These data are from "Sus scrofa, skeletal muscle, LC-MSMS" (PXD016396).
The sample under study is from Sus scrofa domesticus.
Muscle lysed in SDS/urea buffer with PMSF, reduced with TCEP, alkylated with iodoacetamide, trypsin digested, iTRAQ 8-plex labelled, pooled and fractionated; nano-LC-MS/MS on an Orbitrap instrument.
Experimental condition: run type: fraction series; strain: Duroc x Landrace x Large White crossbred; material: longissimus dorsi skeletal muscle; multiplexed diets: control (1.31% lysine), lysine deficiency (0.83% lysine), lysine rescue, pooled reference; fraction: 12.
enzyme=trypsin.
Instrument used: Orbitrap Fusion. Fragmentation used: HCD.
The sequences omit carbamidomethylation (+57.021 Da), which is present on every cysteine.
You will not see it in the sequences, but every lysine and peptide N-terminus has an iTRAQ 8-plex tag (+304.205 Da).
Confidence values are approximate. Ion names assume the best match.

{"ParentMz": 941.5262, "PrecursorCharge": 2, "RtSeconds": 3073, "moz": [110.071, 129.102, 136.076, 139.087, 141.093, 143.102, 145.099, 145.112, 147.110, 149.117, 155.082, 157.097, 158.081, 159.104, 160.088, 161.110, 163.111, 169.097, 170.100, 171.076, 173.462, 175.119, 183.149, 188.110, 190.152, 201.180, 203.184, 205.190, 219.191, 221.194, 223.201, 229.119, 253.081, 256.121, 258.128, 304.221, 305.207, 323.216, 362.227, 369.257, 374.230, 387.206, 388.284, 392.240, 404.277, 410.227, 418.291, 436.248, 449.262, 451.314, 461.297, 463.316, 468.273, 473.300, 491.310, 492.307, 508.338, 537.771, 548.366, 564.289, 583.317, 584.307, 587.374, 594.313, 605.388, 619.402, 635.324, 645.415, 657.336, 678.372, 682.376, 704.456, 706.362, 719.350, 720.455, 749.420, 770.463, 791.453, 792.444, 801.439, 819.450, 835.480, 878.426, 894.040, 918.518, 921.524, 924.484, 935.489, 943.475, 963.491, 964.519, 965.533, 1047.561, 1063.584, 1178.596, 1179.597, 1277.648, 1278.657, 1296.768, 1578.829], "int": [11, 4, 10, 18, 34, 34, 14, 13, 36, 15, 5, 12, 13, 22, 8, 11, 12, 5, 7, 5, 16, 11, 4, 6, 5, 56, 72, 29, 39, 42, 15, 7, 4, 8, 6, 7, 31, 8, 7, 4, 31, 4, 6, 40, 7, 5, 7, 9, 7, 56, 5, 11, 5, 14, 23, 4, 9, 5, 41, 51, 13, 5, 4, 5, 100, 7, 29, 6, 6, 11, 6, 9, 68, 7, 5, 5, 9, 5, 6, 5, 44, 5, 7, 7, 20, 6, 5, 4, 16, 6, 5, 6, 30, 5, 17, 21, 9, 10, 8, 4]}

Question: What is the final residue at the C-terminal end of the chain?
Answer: Lysine, i.e. K.

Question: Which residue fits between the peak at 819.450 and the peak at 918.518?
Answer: The distance between the peaks is 99.068, which fits the residue mass of valine (V), 99.068.

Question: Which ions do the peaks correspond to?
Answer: 392.240 b1 | 449.262 b2 | 451.314 y1 | 491.310 y2-17 | 508.338 y2 | 564.289 b3 | 587.374 y3-18 | 605.388 y3 | 635.324 b4 | 678.372 a5 | 704.456 y4 | 706.362 b5 | 791.453 a6 | 801.439 b6-18 | 819.450 b6 | 918.518 b7 | 1047.561 b8 | 1178.596 b9 | 1179.597 b9 13C | 1277.648 b10 | 1278.657 b10 13C

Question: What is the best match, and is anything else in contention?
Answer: SGDAAIVEMVPGK
Confidence: 99%

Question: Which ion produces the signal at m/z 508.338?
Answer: m/z 508.338 is labelled y2, which refers to the last 2 residues (GK), charge 1+.

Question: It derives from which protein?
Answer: Eukaryotic translation elongation factor 1 alpha 2 (EEF1A2, A0A8D0T428), residues 581 to 593; number of other genes with the same peptide: 1.

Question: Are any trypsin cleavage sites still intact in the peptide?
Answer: It has none.

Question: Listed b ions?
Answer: b1, b2, b3, b4, b5, b6, b7, b8, b9 and b10.